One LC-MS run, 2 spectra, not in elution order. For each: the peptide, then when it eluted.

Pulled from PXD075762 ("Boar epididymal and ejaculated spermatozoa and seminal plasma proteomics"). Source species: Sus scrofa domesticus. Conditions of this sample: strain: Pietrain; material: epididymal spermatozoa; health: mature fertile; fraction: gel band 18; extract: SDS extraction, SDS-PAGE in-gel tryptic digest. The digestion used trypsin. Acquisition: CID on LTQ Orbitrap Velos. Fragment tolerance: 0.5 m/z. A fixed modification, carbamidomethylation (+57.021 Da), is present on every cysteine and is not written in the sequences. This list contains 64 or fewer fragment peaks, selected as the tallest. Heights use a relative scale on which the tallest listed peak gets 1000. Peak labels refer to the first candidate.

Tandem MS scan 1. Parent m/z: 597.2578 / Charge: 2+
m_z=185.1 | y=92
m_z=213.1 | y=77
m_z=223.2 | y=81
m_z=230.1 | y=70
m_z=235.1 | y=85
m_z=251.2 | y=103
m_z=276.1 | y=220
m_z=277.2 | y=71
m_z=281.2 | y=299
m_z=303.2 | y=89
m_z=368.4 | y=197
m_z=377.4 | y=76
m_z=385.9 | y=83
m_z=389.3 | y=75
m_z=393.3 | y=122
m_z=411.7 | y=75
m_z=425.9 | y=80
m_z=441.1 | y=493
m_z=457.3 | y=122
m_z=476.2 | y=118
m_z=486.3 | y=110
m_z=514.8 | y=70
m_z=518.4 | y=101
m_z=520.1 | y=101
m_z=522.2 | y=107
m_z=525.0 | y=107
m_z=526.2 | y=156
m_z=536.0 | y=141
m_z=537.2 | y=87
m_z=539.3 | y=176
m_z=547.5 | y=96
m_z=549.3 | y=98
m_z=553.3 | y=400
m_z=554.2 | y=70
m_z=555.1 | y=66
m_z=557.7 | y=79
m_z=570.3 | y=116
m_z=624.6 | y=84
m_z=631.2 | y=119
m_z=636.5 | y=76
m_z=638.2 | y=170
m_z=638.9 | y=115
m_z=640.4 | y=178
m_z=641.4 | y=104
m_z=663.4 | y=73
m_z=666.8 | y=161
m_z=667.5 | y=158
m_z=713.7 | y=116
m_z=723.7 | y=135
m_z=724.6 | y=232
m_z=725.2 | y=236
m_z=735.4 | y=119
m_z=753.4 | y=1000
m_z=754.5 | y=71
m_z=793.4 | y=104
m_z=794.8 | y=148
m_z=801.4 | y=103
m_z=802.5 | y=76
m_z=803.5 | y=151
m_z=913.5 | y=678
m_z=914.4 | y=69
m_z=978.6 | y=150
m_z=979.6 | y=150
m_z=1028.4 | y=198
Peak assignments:
223.2 a2
251.2 b2
281.2 y2
377.4 b7++
393.3 b4
441.1 y3
514.8 b9++
553.3 b5
640.4 b6
641.4 y5
735.4 b7-H2O
753.4 b7
754.5 b7 isotope
801.4 y6
913.5 b8
914.4 b8 isotope
1028.4 b9
Plausible peptides:
1. HLAACSLCDF (99%)
Recorded at 49.9 min

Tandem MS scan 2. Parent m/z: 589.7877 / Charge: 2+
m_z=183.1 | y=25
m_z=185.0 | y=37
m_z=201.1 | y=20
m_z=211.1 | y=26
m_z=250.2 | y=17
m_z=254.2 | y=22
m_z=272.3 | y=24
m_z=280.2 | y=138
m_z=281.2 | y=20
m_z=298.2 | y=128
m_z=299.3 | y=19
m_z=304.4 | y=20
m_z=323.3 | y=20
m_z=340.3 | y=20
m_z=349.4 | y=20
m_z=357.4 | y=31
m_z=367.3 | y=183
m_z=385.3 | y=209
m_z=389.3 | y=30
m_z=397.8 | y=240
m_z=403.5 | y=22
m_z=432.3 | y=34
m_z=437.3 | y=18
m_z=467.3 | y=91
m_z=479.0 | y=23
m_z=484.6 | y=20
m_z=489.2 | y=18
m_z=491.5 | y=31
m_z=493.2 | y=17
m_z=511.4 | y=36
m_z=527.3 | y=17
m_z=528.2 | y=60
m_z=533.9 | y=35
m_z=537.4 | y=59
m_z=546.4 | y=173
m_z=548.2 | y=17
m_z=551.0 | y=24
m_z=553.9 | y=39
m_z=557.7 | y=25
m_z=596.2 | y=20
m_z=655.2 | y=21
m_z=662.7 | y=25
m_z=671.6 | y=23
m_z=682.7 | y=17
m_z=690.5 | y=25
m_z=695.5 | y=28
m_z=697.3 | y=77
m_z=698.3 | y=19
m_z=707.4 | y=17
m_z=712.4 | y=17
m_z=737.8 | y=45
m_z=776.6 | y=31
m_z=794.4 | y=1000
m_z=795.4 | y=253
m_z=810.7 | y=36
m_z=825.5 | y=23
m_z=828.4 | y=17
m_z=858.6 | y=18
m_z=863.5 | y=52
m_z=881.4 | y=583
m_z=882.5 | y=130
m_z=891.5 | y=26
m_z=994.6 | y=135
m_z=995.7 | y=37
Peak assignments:
185.0 b2
280.2 b3-H2O
298.2 b3
367.3 b4-H2O
385.3 b4
397.8 y6++
467.3 y3
546.4 y9++
596.2 y4
697.3 y5
698.3 y5 isotope
712.4 b7
794.4 y6
795.4 y6 isotope
881.4 y7
882.5 y7 isotope
994.6 y8
995.7 y8 isotope
Plausible peptides:
1. SPLSPTEYER (99%)
Recorded at 34.5 min